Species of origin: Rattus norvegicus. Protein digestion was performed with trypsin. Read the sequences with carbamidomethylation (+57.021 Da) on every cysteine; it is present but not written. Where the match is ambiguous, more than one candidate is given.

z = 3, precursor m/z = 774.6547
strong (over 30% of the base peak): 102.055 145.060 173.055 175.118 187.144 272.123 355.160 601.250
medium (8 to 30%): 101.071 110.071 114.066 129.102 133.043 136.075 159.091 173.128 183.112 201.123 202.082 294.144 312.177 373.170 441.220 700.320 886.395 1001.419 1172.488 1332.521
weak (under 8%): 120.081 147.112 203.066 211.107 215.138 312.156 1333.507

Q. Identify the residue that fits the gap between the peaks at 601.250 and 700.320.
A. The gap is 99.070, which matches valine (V), residue mass 99.068.

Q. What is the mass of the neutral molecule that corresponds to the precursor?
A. By the relation M = (m/z − 1.00728) × 3, M is 2320.942 Da.

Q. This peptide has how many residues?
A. 19 residues in total.

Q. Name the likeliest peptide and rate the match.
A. [Carbamyl]-EVTINSDSTCGNDWVCEHR
Certainty: 90%

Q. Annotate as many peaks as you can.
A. y1 (175.118), y2 (312.177), y3 (441.220), y4 (601.250), y5 (700.320), y6 (886.395), y7 (1001.419), y9 (1172.488), y10 (1332.521), b1 (173.055), b2 (272.123), b3 (373.170), b3-H2O (355.160), a1 (145.060), internal VT-CO (173.128), internal VT-H2O (183.112), internal TI-CO (187.144), internal VT (201.123), internal NS (202.082), internal SD (203.066), internal TI (215.138), E immonium (102.055), H immonium (110.071), C(cam) immonium (133.043), W immonium (159.091)

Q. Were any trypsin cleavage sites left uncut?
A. There are none.

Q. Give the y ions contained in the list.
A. y1, y2, y3, y4, y5, y6, y7, y9 and y10.